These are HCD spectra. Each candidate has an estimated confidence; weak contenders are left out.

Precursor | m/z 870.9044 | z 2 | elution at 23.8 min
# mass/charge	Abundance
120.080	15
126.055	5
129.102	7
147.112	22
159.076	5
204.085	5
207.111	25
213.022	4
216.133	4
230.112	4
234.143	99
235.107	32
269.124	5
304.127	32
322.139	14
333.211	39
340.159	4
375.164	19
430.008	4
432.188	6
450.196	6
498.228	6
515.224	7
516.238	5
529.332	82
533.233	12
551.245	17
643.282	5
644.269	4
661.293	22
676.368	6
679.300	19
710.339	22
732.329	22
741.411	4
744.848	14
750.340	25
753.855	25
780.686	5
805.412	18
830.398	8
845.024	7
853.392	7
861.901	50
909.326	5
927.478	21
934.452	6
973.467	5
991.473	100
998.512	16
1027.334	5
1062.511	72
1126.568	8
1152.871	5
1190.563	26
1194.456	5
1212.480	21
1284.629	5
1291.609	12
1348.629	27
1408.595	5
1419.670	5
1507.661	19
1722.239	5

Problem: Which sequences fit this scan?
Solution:
- SFSAGTQAGEEM(+15.99)PVVSK | high

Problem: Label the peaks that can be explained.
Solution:
imm. F 120.08
y1-H2O+ 129.10
y1+ 147.11
int(SA) 159.08
a2+ 207.11
y2-H2O+ 216.13
int(TQ) 230.11
y2+ 234.14
b2+ 235.11
b3-H2O+ 304.13
b3+ 322.14
y3+ 333.21
b4-H2O+ 375.16
b5-H2O+ 432.19
b5+ 450.20
y5+ 529.33
b6-H2O+ 533.23
b6+ 551.25
b7-H2O+ 661.29
y6+ 676.37
b7+ 679.30
y14++ 710.34
b8-H2O+ 732.33
y7-CH4SO+ 741.41
y15-H2O++ 744.85
b8+ 750.34
y15++ 753.86
y7+ 805.41
p-H2O++ 861.90
y9-CH4SO+ 927.48
y8+ 934.45
y9-H2O+ 973.47
y9+ 991.47
y10-CH4SO+ 998.51
y10+ 1062.51
y11-CH4SO+ 1126.57
y11+ 1190.56
b12-H2O+ 1194.46
b12+ 1212.48
y13-CH4SO+ 1284.63
y12+ 1291.61
y13+ 1348.63
b14+ 1408.60
y14+ 1419.67
b15+ 1507.66

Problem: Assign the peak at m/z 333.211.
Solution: For m/z 333.211, the assignment is y3+: the last 3 residues (VSK), charge 1+.